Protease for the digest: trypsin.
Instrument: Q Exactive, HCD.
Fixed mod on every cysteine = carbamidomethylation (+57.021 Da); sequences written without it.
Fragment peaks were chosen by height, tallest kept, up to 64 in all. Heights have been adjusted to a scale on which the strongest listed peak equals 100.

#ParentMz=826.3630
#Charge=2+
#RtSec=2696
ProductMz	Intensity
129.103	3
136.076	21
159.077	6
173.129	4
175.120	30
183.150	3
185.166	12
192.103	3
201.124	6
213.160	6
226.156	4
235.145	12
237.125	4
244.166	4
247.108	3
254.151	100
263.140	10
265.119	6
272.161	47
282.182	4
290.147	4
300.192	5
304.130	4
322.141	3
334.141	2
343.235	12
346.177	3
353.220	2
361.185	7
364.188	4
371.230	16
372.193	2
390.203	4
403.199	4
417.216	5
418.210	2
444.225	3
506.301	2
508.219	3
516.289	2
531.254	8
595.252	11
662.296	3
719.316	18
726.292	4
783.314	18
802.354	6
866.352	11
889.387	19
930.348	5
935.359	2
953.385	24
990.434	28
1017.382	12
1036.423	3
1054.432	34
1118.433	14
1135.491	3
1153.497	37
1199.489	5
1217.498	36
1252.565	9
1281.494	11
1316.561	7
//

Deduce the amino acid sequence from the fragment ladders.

The uncharged mass of the precursor at m/z 826.3630 (2+) is 1650.711 Da.

y series (read from the C-terminus; start 19.018, water plus a proton):
y1 175.120: +156.102 = R
y2 290.147: +115.027 = D
y3 361.185: +71.038 = A
y4 508.219: +147.034 = M(+15.99)
y5 595.252: +87.033 = S
y6 726.292: +131.040 = M
y7 783.314: +57.022 = G
y8 930.348: +147.034 = M(+15.99)
y9 1017.382: +87.034 = S
y10 1118.433: +101.051 = T
y11 1281.494: +163.061 = Y
From the last y ion to the intact peptide (MH+): 370.22 = an unassigned stretch

For the b series, read from the N-terminus and start from a proton (1.007):
b2 159.077: +158.070 = possibly A + S, or G + T (order not shown)
b3 272.161: +113.084 = L/I
b4 371.230: +99.069 = V

The steps fix [158.070 Da]LVYTSM[+15.9949]GMSM[+15.9949]ADR, where a mass stands for residues that they leave open. I and L are not distinguished.

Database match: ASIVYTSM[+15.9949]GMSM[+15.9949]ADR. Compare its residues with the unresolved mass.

158.070 = AS (calculated 158.069)
Whole peptide: calculated 1650.705 Da, measured 1650.711.

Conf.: 99%
Annotated peaks: immonium Y at 136.08; b2 at 159.08; internal SI-CO at 173.13; y1 at 175.12; internal IV-CO at 185.17; internal SI at 201.12; internal IV at 213.16; internal VY-CO at 235.15; internal YT-CO at 237.13; a3 at 244.17; internal YT-H2O at 247.11; b3-H2O at 254.15; internal VY at 263.14; internal YT at 265.12; b3 at 272.16; internal SIV-H2O at 282.18; y2 at 290.15; internal SIV at 300.19; a4 at 343.24; internal VYT-H2O at 346.18; b4-H2O at 353.22; y3 at 361.19; internal VYT at 364.19; b4 at 371.23; y4 at 508.22; y5-CH4SO at 531.25; y5 at 595.25; y6-CH4SO at 662.30; y7-CH4SO at 719.32; y6 at 726.29; y7 at 783.31; y8-CH4SO at 866.35; y8 at 930.35; y9-CH4SO at 953.39; y9 at 1017.38; y10-CH4SO at 1054.43; y10 at 1118.43; y11-CH4SO at 1217.50; y11 at 1281.49; y12-CH4SO at 1316.56